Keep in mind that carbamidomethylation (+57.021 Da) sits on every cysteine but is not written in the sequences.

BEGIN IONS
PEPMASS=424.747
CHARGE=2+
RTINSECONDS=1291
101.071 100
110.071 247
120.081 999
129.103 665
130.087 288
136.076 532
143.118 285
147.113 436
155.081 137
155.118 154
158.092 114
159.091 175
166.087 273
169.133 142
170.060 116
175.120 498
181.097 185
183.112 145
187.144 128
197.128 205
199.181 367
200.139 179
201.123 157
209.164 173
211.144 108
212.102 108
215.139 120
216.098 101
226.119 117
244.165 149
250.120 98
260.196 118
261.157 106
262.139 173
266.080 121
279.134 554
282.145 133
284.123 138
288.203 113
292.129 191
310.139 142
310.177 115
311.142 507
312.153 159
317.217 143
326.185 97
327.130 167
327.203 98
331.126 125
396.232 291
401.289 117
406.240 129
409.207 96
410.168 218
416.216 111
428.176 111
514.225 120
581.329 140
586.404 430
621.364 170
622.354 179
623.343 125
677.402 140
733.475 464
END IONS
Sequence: KPTLDFK [likely, 80%]; alternatively KPTLFDK [long shot, 5%]
Fragment matches for the leading candidate: immonium F 120.081, y1-H2O 129.103, y1 147.113, y1-NH3 130.087, y5 623.343, b3-NH3 310.177, b3 327.203, y3 409.207

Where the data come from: The sample originates from Homo sapiens. The protease here was trypsin. Acquisition instrument: Orbitrap Fusion Lumos.